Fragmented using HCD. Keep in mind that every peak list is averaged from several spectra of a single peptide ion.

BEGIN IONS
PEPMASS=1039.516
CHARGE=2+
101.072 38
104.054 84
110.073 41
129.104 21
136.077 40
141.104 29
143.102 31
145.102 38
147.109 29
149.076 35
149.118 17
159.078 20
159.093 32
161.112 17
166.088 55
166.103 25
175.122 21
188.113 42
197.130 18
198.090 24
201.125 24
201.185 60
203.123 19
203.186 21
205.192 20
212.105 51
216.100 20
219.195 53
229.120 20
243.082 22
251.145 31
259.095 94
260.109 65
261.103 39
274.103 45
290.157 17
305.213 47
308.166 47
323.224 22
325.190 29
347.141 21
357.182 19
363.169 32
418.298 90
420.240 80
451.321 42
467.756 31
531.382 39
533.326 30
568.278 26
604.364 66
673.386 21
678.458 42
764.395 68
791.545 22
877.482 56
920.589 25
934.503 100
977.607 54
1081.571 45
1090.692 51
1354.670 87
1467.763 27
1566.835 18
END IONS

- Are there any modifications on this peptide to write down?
  Yes. Mods: an iTRAQ 8-plex tag on the N-terminus and carbamidomethylation on C4.

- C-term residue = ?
  Phenylalanine, symbol F.

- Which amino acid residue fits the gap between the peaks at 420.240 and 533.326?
  Difference 113.086, in line with leucine or isoleucine (L/I) (residue mass 113.084).

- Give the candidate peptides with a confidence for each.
  (itraq8)-DLAC(cam)LGFSADLVMQSF
Reliability: firm, 99%

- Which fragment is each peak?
  166.088 [y1]; 420.240 [b1]; 533.326 [b2]; 604.364 [b3]; 764.395 [b4]; 877.482 [b5]; 934.503 [b6]; 1081.571 [b7]; 1354.670 [b10]; 1467.763 [b11]; 1566.835 [b12]; 363.169 [y3-H2O]; 274.103 [internal-SAD]; 347.141 [internal-MQS]; 101.072 [imm. Q]; 104.054 [imm. M]; 305.213 [intact tag]

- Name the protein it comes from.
  Aconitate hydratase B (acnB, P36683), residues 427 to 442.

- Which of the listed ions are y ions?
  y1.

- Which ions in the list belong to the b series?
  b1, b2, b3, b4, b5, b6, b7, b10, b11 and b12.